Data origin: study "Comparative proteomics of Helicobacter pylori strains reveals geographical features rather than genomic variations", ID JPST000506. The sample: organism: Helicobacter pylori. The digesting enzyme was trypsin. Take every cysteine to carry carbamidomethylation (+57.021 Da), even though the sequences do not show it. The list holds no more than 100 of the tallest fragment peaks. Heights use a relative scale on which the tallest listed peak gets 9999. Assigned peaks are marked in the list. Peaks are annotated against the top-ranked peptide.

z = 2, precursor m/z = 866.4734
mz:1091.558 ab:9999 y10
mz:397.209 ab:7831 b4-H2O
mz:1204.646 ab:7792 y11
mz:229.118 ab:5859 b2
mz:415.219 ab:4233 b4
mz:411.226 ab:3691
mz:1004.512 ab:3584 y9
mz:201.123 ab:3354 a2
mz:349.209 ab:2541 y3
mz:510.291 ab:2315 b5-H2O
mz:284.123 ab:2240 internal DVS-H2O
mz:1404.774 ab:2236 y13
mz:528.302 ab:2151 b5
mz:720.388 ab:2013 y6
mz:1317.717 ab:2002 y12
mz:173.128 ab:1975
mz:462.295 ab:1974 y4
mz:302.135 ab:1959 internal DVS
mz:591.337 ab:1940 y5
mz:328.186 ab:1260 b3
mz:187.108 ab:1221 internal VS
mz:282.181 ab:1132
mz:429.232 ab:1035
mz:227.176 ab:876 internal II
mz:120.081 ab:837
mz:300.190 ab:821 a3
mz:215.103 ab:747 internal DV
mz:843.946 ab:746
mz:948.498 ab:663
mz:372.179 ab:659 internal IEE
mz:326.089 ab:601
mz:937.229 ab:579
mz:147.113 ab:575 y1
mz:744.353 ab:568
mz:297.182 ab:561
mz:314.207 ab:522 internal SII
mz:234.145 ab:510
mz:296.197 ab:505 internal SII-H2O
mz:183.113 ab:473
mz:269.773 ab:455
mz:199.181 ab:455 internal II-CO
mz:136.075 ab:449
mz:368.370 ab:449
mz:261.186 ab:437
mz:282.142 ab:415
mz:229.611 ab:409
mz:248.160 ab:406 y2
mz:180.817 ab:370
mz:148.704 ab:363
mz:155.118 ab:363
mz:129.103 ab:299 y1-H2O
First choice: IDVSIISGNIEELTTK (0.99)
Molecular formula: C75H130N18O28; Precursor error: +1.2 ppm; Matched intensity: 81%; Protein: Methionine import ATP-binding protein MetN (metN, O26096); Residues: 277-292; Organism: Helicobacter pylori; Precursor neutral mass: 1730.932 Da; Order not fixed by the main ion series: I1-D2, G8-I10